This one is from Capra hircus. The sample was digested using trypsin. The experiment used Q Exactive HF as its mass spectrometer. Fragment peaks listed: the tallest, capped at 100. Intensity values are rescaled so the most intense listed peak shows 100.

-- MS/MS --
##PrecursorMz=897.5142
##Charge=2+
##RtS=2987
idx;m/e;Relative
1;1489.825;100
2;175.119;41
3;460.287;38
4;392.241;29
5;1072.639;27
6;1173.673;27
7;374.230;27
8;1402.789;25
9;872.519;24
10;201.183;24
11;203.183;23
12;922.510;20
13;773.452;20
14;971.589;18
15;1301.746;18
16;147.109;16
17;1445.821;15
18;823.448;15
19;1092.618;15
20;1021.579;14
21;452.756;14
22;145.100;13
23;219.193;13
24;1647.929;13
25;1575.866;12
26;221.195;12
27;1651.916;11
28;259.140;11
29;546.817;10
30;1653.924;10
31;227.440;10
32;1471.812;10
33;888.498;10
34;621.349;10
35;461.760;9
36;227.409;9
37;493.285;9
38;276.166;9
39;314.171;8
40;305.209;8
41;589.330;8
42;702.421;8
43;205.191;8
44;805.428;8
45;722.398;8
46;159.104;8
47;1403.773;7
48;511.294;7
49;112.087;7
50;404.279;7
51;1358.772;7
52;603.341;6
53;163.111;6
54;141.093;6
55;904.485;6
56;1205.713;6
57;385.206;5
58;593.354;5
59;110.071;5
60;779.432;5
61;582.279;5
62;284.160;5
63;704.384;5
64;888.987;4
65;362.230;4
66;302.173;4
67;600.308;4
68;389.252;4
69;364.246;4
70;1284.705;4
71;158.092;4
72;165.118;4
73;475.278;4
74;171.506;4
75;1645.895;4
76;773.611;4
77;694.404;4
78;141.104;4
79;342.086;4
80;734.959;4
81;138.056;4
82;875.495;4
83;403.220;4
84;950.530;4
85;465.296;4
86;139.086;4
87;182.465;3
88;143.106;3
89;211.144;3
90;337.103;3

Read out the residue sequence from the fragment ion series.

The precursor at m/z 897.5142 with charge 2+ has a neutral mass of 1793.014 Da.

y fragments, read from the C-terminus, starting with one water and one proton (19.018):
y1 175.119: +156.101 = R
y2 276.166: +101.047 = T
y3 389.252: +113.086 = L/I
y4 460.287: +71.035 = A
y5 589.330: +129.043 = E
y6 702.421: +113.091 = L/I
y7 773.452: +71.031 = A
y8 872.519: +99.067 = V
y9 971.589: +99.070 = V
y10 1072.639: +101.050 = T
y11 1173.673: +101.034 = T
y12 1301.746: +128.073 = Q
y13 1402.789: +101.043 = T
Delta mass, final y ion to intact peptide (MH+): 391.23 = S with the terminal +304.21

b series from the N-terminal end, starting value H+ (1.007):
b1 392.241: +391.234 = S with the terminal +304.21
b2 493.285: +101.044 = T
b3 621.349: +128.064 = Q
b4 722.398: +101.049 = T
b5 823.448: +101.050 = T
b6 922.510: +99.062 = V
b7 1021.579: +99.069 = V
b8 1092.618: +71.039 = A
b9 1205.713: +113.095 = L/I

The match is the peptide [iTRAQ8plex]-STQTTVVAIEALTR. Its calculated mass is 1793.020 Da. The steps do not tell L from I, so the letters chosen there are not shown by the ladders.

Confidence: 99%
Explained peaks:
112.087: Imm-R-NH3
158.092: y1-NH3
175.119: y1
259.140: y2-NH3
276.166: y2
284.160: internal TTV-H2O
302.173: internal TTV
314.171: internal AIE
364.246: a1
385.206: internal AIEA
389.252: y3
392.241: b1
460.287: y4
465.296: a2
475.278: b2-H2O
493.285: b2
589.330: y5
593.354: a3
603.341: b3-H2O
621.349: b3
694.404: a4
702.421: y6
704.384: b4-H2O
722.398: b4
773.452: y7
805.428: b5-H2O
823.448: b5
872.519: y8
888.498: prec-H2O++
922.510: b6
971.589: y9
1021.579: b7
1072.639: y10
1092.618: b8
1173.673: y11
1205.713: b9
1284.705: y12-NH3
1301.746: y12
1402.789: y13